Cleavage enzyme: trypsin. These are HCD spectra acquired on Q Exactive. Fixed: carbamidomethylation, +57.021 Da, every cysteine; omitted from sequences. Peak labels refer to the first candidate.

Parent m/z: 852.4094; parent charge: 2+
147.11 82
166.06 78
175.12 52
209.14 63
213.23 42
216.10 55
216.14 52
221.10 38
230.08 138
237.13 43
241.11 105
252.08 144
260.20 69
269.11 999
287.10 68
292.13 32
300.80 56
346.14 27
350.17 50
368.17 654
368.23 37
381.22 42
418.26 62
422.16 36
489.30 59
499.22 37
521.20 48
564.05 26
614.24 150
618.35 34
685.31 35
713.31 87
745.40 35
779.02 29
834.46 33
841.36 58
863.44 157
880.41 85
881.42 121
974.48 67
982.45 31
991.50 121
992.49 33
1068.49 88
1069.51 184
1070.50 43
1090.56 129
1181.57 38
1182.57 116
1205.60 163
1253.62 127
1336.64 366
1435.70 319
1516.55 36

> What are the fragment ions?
[(147.11, "y1 +K"), (260.20, "y2 +I"), (418.26, "y4 +SA"), (489.30, "y5 +A"), (863.44, "y9"), (991.50, "y10 +Q"), (1090.56, "y11 +V"), (1205.60, "y12 +D"), (1336.64, "y13 +M"), (1435.70, "y14 +V"), (269.11, "b2 +MH"), (368.17, "b3 +V"), (499.22, "b4 +M"), (614.24, "b5 +D"), (713.31, "b6 +V"), (841.36, "b7 +Q"), (974.48, "y10-NH3"), (350.17, "b3-H2O"), (241.11, "a2"), (685.31, "a6"), (209.14, "int(HV-CO)"), (237.13, "int(HV)")]

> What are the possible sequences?
- MHVMDVQGSTEASAIK - very high, 99%

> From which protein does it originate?
Protein disulfide-isomerase A4 (Pdia4, P38659), residues 369 to 384.